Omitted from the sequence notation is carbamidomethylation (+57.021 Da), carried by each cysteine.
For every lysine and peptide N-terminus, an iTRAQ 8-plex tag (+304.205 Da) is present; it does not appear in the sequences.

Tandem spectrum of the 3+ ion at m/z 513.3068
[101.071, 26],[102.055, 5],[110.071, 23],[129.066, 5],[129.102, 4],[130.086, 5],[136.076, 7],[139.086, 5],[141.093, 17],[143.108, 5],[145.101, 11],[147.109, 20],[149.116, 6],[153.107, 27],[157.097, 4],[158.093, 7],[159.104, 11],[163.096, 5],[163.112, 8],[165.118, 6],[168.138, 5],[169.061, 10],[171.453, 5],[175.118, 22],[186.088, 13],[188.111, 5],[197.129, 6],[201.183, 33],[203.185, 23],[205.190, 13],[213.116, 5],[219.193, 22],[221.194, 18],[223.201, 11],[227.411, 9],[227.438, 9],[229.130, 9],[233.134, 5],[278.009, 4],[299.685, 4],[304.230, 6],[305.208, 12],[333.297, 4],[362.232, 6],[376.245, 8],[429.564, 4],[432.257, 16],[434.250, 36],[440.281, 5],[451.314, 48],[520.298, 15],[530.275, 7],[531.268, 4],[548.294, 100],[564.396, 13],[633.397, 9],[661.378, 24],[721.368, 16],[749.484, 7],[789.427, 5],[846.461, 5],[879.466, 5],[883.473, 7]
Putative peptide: ENIQGQLK [99%]
Matched intensity: 38% | Bonds covered: 7 of 7 | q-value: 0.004 | Neutral mass: 1536.899 Da | Stretches of unproven order: none
Matched peaks:
* 101.071 = imm Q
* 102.055 = imm E
* 305.208 = cleaved tag
* 434.250 = b1
* 451.314 = y1
* 520.298 = a2
* 530.275 = b2-H2O
* 531.268 = b2-NH3
* 548.294 = b2
* 564.396 = y2
* 661.378 = b3
* 749.484 = y4
* 789.427 = b4
* 846.461 = b5

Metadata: Taxonomy: Capra hircus. Sample details: strain: Anhui white goat; material: ovary; itraq mix: prepubertal and pubertal ovaries. Proteins were proteolysed with trypsin. The instrument was Q Exactive HF.